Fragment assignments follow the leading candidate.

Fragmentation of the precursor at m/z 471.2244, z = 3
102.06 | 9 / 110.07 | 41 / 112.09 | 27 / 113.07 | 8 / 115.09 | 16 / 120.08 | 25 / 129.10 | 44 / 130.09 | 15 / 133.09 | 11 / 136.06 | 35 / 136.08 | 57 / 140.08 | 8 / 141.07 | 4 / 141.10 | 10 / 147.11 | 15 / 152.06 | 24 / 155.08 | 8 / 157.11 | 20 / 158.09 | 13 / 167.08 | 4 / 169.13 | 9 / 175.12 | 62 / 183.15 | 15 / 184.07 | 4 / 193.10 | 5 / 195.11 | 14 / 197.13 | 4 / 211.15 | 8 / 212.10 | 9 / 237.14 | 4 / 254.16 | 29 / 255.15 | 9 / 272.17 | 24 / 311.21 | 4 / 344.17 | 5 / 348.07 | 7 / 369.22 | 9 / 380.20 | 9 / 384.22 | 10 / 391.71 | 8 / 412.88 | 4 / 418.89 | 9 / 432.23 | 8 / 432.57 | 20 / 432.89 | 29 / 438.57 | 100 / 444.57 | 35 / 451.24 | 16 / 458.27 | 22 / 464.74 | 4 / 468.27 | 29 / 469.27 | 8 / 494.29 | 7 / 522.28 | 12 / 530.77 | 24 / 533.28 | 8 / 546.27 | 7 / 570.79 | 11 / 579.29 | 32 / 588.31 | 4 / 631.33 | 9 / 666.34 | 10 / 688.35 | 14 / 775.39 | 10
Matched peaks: 175.12 is y1+, 272.17 is y2+, 432.23 is y8++, 254.16 is b2+, 157.11 is y1-H2O+, 158.09 is y1-NH3+, 255.15 is y2-NH3+, 468.27 is y4-NH3+, 631.33 is y5-NH3+, 688.35 is y6-NH3+, 775.39 is y7-NH3+, 530.77 is y11-H3PO4++, 579.29 is y12-H3PO4++, 237.14 is b2-NH3+, 380.20 is b4-H3PO4+, 451.24 is b5-H3PO4+, 522.28 is b6-H3PO4+, 666.34 is b8-H3PO4+, 438.57 is precursor-H3PO4+++, 155.08 is int. PG, 112.09 is imm R-NH3, 136.08 is imm Y
Rank 1: RPGS(ph)AASGYGRPR (0.99)
Mods: phosphorylation on S4; Calculated monoisotopic mass: 1410.6518 Da; Error: -0.3 ppm; Matched intensity: 49%; Backbone bonds with an ion: 4 of 12; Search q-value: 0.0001; Source protein: Uncharacterized protein (NCU06737, Q1K8U6); Residues: 553-565; Protein's organism: Neurospora crassa; Order not fixed by the main ion series: R1-P2, G3-A5, A6-R11

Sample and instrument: Sample origin: Neurospora crassa. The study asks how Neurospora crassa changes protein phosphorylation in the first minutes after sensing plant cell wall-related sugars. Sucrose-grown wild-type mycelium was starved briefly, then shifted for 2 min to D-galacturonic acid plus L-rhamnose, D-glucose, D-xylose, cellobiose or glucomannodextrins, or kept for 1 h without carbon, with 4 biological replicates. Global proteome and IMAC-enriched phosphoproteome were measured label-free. Recorded for this sample: strain: FGSC 2489; genotype: wild type; medium: Vogel's salts, pre-grown on 2% sucrose; treatment: D-glucose; dose: 2 mM; time: 2 minute; extract: IMAC phosphopeptide enrichment. The peptides come from proteins digested with trypsin. Mass spectrometer: Q Exactive.